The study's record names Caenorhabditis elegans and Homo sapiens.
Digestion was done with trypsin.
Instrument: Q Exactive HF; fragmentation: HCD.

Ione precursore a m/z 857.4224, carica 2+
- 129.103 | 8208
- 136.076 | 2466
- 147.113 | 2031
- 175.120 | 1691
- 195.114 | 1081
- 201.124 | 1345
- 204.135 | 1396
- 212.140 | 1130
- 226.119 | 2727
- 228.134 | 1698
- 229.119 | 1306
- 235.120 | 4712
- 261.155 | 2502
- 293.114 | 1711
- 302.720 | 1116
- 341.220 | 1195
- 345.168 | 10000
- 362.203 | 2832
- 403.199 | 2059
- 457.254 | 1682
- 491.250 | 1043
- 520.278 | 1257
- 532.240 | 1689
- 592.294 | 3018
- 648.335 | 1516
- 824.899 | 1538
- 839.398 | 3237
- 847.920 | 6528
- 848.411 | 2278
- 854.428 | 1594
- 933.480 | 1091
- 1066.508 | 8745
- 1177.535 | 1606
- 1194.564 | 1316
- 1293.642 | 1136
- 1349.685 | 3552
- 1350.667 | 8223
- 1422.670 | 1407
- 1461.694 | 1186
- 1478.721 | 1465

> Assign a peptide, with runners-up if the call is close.
KYEVQPDYVTETGGK
Match confidence: 0.99

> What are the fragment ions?
129.103 -> y1-18, 136.076 -> Y immonium, 147.113 -> y1, 204.135 -> y2, 261.155 -> y3, 362.203 -> y4, 403.199 -> b3-18, 491.250 -> y5, 520.278 -> b4, 592.294 -> y6, 648.335 -> b5, 848.411 -> parent-18^2, 854.428 -> y8, 1066.508 -> y10, 1177.535 -> y11-17, 1194.564 -> y11, 1293.642 -> y12, 1422.670 -> y13